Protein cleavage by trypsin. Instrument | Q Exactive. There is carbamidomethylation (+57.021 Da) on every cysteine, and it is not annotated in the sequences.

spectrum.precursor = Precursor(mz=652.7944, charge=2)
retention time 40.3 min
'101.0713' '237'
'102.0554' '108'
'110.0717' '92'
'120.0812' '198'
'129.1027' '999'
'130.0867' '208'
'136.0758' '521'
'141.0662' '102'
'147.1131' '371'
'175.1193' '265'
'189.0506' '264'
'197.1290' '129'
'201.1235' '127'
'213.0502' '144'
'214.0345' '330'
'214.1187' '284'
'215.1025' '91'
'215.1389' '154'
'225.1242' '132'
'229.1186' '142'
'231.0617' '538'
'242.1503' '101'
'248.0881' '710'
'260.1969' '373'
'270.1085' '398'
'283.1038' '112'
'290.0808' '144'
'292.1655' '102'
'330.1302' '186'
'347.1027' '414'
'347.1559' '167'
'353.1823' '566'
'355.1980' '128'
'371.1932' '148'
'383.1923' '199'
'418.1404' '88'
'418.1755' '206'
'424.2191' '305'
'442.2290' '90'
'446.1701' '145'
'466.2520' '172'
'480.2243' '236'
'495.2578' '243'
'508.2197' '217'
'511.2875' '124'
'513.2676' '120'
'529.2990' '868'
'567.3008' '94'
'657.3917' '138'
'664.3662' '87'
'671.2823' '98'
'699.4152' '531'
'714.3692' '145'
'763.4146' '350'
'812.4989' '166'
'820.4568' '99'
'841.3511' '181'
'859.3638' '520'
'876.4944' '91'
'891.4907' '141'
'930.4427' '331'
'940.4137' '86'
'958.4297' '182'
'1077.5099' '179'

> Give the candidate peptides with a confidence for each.
ELQAACEGVVND
Probability correct: 99%
Close rivals: n/a

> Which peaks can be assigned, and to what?
248.0881,y2
353.1823,b3-H2O
231.0617,y2-NH3
859.3638,b8
347.1027,internal CEG
930.4427,a9
424.2191,b4-H2O
495.2578,b5-H2O
101.0713,imm. Q
330.1302,y3-NH3
958.4297,b9
841.3511,b8-H2O
347.1559,y3
215.1389,a2
371.1932,b3
446.1701,internal CEGV
225.1242,b2-H2O
513.2676,b5
102.0554,a1
442.2290,b4
418.1404,internal ACEG
940.4137,b9-H2O

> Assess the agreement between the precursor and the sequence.
The m/z calculates to 652.7930, so the error is +2.2 ppm.

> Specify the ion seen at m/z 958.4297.
Identity of m/z 958.4297: b9 - the first 9 residues (ELQAACEGV), charge 1+.